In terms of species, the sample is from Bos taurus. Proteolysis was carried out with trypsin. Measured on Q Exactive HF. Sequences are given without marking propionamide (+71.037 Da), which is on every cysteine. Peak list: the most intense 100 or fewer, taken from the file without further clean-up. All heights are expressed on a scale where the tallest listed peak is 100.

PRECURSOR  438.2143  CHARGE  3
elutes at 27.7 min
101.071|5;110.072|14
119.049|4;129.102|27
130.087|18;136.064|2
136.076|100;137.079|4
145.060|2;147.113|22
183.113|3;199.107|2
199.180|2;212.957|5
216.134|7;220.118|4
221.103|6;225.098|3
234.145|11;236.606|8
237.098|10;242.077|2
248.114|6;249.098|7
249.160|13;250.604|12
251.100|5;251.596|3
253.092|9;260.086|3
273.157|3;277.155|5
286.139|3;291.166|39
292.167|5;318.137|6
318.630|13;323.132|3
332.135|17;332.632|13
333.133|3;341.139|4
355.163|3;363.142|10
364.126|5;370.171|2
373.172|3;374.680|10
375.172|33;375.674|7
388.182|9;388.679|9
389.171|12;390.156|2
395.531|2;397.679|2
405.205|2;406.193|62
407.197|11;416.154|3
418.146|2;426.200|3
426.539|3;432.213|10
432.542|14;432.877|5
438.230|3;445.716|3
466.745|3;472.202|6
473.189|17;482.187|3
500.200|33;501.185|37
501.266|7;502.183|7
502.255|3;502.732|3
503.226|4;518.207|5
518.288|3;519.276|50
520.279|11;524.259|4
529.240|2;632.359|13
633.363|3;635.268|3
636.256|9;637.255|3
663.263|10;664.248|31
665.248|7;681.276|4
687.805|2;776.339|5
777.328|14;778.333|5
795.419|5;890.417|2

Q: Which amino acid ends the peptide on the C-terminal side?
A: K = lysine.

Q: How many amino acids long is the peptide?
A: It contains 11 residues.

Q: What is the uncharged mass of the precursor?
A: The m/z less the proton mass (1.00728), all multiplied by 3, is 1311.621 Da.

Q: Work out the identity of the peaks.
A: 147.113 y1, 234.145 y2, 291.166 y3, 406.193 y4, 519.276 y5, 632.359 y6, 795.419 y7, 466.745 y8²⁺, 524.259 y9²⁺, 518.207 b4, 681.276 b5, 341.139 b5²⁺, 397.679 b6²⁺, 129.102 y1-H2O, 130.087 y1-NH3, 216.134 y2-H2O, 273.157 y3-H2O, 388.182 y4-H2O, 389.171 y4-NH3, 501.266 y5-H2O, 502.255 y5-NH3, 248.114 b2-H2O, 249.098 b2-NH3, 363.142 b3-H2O, 364.126 b3-NH3, 500.200 b4-H2O, 501.185 b4-NH3, 250.604 b4-H2O²⁺, 251.100 b4-NH3²⁺, 663.263 b5-H2O, 664.248 b5-NH3, 332.135 b5-H2O²⁺, 332.632 b5-NH3²⁺, 776.339 b6-H2O, 777.328 b6-NH3, 890.417 b7-NH3, 445.716 b7-NH3²⁺, 502.732 b8-H2O²⁺, 503.226 b8-NH3²⁺, 101.071 a1, 432.213 prec-H2O³⁺, 432.542 prec-NH3³⁺, 145.060 internal GS, 225.098 internal HD-CO, 242.077 internal N(deam)GS-H2O, 249.160 internal YI-CO, 253.092 internal HD, 260.086 internal N(deam)GS, 277.155 internal YI, 286.139 internal LN(deam)G, 373.172 internal LN(deam)GS, 416.154 internal DHY, 529.240 internal DHYI, 110.072 imm. H, 136.076 imm. Y, 137.079 imm. Y iso1, 292.167 y3 iso1, 333.133 b5-NH3²⁺ iso1, 407.197 y4 iso1, 432.877 prec-NH3³⁺ iso1, 502.183 b4-NH3 iso1, 520.279 y5 iso1, 633.363 y6 iso1, 665.248 b5-NH3 iso1, 778.333 b6-NH3 iso1

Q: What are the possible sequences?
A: QHDHYILN(deam)GSK
Estimated probability: 99%

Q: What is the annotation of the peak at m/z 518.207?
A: Ion: b4. m/z: 518.207. Corresponds to the first 4 residues (QHDH), charge 1+.

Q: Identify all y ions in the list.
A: y1, y2, y3, y4, y5, y6, y7, y8 and y9.

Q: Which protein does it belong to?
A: Isobutyryl-CoA dehydrogenase, mitochondrial (ACAD8, Q0NXR6), residues 180 to 190.

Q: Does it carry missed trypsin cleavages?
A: Count: 0.